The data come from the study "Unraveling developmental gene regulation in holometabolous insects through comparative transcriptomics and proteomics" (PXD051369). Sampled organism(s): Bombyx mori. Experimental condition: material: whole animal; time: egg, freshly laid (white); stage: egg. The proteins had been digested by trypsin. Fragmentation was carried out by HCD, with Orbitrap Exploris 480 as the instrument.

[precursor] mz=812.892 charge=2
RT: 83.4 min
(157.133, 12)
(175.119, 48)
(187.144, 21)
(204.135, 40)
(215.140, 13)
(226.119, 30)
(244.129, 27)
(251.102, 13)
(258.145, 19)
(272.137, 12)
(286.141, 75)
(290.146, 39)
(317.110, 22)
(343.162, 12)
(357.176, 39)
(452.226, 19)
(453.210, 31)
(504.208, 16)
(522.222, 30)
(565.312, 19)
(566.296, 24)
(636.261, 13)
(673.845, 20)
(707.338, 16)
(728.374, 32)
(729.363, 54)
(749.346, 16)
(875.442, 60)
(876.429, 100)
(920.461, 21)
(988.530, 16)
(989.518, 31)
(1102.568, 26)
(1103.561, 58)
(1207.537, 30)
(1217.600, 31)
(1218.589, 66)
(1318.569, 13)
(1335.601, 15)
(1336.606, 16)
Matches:
1. YDKDNLFYIYN(+0.98)R (prob. 0.85)
Modifications: deamidation on N11
Molecular formula: C76H105N17O23
Calculated mass: 1623.7569 Da
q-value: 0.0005
Order not fixed by the main ion series: Y1-D2
Peak identities: 175.119: y1, 244.129: internal-DK, 251.102: a2, 272.137: y2-H2O, 290.146: y2, 343.162: internal-DNL, 453.210: y3, 504.208: b4-H2O, 522.222: b4, 566.296: y4, 636.261: b5, 673.845: y10 2+, 729.363: y5, 749.346: b6, 876.429: y6, 989.518: y7, 1103.561: y8, 1218.589: y9, 1335.601: b10, 1336.606: b10 isotope